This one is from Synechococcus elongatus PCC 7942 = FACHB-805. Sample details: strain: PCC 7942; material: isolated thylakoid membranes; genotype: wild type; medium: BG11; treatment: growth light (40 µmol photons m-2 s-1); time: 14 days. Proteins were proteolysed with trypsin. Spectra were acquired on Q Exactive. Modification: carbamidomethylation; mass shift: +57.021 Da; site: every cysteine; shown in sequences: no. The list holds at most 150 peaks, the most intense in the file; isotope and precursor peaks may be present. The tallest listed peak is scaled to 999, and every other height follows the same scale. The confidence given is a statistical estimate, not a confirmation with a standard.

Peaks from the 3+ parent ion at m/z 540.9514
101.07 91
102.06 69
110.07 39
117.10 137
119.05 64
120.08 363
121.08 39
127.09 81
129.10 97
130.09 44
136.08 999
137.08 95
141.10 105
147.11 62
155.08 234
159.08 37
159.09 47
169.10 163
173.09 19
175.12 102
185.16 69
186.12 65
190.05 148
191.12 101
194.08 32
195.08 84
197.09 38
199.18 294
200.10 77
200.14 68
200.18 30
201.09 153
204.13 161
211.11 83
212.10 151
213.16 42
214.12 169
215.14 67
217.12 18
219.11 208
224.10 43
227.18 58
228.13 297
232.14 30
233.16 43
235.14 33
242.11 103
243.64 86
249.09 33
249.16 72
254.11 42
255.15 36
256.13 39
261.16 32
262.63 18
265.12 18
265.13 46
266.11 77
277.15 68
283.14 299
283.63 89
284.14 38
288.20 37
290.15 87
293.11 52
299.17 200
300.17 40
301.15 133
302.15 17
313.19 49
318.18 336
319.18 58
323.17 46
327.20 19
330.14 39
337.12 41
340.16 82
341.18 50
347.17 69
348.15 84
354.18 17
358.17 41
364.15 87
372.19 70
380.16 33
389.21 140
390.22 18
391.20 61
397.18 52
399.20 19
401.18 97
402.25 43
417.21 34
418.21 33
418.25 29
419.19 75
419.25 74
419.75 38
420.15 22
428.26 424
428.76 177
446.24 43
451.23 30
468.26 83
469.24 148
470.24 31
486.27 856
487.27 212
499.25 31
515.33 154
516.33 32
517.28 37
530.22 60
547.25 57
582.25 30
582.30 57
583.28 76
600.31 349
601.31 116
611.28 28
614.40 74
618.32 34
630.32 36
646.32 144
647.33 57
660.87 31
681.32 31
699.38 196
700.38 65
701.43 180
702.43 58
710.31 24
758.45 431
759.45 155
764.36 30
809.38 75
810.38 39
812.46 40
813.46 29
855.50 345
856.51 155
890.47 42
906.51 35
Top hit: VQAFAEYLVNPANGK
Chance of being right: 0.99
Elemental formula: C74H113N19O22
Precursor error: +1.0 ppm
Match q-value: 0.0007
Protein's organism: Synechococcus elongatus
Peptide ends: one end was not made by the enzyme
Order taken from the database: V1-Q2
Peak identities:
| m/z | ion |
|---|---|
| 101.07 | Imm-Q |
| 102.06 | Imm-E |
| 120.08 | Imm-F |
| 121.08 | Imm-F 13C |
| 129.10 | y_1-H2O |
| 130.09 | y_1-NH3 |
| 136.08 | Imm-Y |
| 137.08 | Imm-Y 13C |
| 141.10 | int PA-CO |
| 147.11 | y_1 |
| 169.10 | int PA |
| 173.09 | int AE-CO |
| 185.16 | int LV-CO |
| 186.12 | y_2-H2O |
| 191.12 | int AF-CO |
| 200.10 | int QA |
| 200.14 | a_2 |
| 201.09 | int AE |
| 204.13 | y_2 |
| 211.11 | b_2-NH3 |
| 212.10 | int NP |
| 213.16 | int LV |
| 214.12 | int VN |
| 219.11 | int AF |
| 228.13 | b_2 |
| 243.64 | y_5++ |
| 249.16 | int YL-CO |
| 265.12 | int EY-CO |
| 277.15 | int YL |
| 283.14 | int NPA |
| 284.14 | int NPA 13C |
| 290.15 | int AFA |
| 293.11 | int EY |
| 299.17 | b_3 |
| 301.15 | y_3-NH3 |
| 302.15 | y_3-NH3 13C |
| 318.18 | y_3 |
| 319.18 | y_3 13C |
| 327.20 | int LVN |
| 330.14 | int FAE-H2O |
| 340.16 | int PANG |
| 347.17 | int QAF |
| 348.15 | int FAE |
| 364.15 | int AEY |
| 372.19 | y_4-NH3 |
| 389.21 | y_4 |
| 390.22 | y_4 13C |
| 397.18 | int NPAN |
| 418.21 | int QAFA |
| 418.25 | a_4 |
| 419.19 | int AFAE |
| 446.24 | b_4 |
| 469.24 | y_5-NH3 |
| 470.24 | y_5-NH3 13C |
| 486.27 | y_5 |
| 487.27 | y_5 13C |
| 517.28 | b_5 |
| 583.28 | y_6-NH3 |
| 600.31 | y_6 |
| 601.31 | y_6 13C |
| 618.32 | a_6 |
| 646.32 | b_6 |
| 647.33 | b_6 13C |
| 699.38 | y_7 |
| 700.38 | y_7 13C |
| 809.38 | b_7 |
| 810.38 | b_7 13C |
| 812.46 | y_8 |
| 813.46 | y_8 13C |